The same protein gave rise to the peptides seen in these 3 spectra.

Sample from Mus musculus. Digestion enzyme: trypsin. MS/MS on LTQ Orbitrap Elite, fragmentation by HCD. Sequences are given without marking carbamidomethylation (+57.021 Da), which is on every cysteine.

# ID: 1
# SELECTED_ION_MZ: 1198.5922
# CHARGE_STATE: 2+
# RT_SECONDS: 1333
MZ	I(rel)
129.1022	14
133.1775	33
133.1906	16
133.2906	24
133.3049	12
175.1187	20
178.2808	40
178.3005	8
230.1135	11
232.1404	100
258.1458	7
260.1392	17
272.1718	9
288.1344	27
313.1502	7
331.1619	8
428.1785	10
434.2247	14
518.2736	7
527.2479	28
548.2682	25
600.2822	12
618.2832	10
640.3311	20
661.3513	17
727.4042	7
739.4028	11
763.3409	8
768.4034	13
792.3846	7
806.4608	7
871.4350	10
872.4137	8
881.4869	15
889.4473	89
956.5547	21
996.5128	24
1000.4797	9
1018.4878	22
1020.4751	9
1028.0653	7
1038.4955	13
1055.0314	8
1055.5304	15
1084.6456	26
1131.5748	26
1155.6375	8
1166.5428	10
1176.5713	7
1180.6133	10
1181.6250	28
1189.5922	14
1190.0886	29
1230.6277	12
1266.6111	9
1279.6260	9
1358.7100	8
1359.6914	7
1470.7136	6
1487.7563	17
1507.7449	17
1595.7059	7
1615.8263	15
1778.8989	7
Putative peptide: TWTQTYKEQVLEPMLNGTEK (99%)
Fragment matches:
434.2247	y4
548.2682	y5
661.3513	y6
792.3846	y7
889.4473	y8
1018.4878	y9
1131.5748	y10
1230.6277	y11
1358.7100	y12
1487.7563	y13
1615.8263	y14
1778.8989	y15
1055.0314	y18^2+
288.1344	b2
618.2832	b5
1038.4955	b8
1166.5428	b9
1507.7449	b12
129.1022	y1-18
258.1458	y2-18
871.4350	y8-18
872.4137	y8-17
1000.4797	y9-18
1470.7136	y13-17
600.2822	b5-18
763.3409	b6-18
1020.4751	b8-18
260.1392	a2
1189.5922	p-18^2+
1190.0886	p-17^2+
230.1135	int. TQ
313.1502	int. TQT-18
331.1619	int. TQT
1055.5304	y18^2+ 13C

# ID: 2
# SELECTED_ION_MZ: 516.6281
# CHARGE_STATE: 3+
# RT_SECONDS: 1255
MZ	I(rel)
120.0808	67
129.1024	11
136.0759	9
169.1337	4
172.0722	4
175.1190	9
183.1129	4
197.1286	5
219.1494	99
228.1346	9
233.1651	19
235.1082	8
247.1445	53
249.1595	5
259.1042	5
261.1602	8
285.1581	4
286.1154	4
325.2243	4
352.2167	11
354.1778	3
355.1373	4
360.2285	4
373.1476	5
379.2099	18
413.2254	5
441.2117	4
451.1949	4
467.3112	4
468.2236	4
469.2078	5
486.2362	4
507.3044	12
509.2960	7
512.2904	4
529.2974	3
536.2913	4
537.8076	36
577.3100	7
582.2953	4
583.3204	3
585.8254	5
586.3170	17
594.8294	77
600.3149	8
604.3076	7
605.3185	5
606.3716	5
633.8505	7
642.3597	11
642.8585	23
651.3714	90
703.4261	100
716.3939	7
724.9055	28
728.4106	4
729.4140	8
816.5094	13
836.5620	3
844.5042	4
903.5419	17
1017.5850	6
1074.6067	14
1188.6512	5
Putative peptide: VFLNGNSLPVKGFR (99%)
Fragment matches:
175.1190	y1
379.2099	y3
507.3044	y4
606.3716	y5
703.4261	y6
352.2167	y6^2+
816.5094	y7
903.5419	y8
1017.5850	y9
509.2960	y9^2+
1074.6067	y10
537.8076	y10^2+
1188.6512	y11
594.8294	y11^2+
651.3714	y12^2+
724.9055	y13^2+
247.1445	b2
360.2285	b3
529.2974	y10-17^2+
585.8254	y11-18^2+
586.3170	y11-17^2+
642.3597	y12-18^2+
642.8585	y12-17^2+
716.3939	y13-17^2+
219.1494	a2
169.1337	int. PV-28
172.0722	int. NG
197.1286	int. PV
228.1346	int. LN
233.1651	int. FL-28
259.1042	int. GNS
261.1602	int. FL
285.1581	int. LNG
286.1154	int. NGN
325.2243	int. PVK
373.1476	int. NGNS
120.0808	imm(F)

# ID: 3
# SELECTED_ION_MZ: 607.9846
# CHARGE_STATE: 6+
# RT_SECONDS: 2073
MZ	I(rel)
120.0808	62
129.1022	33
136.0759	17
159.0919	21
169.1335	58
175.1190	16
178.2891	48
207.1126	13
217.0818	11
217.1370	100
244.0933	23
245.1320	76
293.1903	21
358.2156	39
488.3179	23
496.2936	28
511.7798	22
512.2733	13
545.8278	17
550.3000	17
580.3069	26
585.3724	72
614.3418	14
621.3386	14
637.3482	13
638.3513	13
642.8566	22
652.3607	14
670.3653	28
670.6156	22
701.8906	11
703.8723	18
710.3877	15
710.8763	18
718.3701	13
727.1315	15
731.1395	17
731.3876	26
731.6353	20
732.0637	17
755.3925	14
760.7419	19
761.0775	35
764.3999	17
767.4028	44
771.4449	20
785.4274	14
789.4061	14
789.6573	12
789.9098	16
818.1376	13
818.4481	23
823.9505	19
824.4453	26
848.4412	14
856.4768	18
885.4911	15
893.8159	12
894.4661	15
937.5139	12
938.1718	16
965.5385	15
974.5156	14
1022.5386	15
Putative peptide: IMIMTDQDQDGSHIKGLLINFIHHNWPSLLR (99%)
Fragment matches:
175.1190	y1
488.3179	y4
585.3724	y5
293.1903	y5^2+
771.4449	y6
885.4911	y7
1022.5386	y8
511.7798	y8^2+
580.3069	y9^2+
710.3877	y11^2+
767.4028	y12^2+
823.9505	y13^2+
965.5385	y16^2+
818.1376	y21^3+
856.4768	y22^3+
937.5139	y24^3+
245.1320	b2
358.2156	b3
217.1370	a2
217.0818	int. TD
244.0933	int. DQ
120.0808	imm(F)
159.0919	imm(W)
824.4453	y13^2+ 13C

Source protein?
DNA topoisomerase 2-alpha (Top2a, Q01320).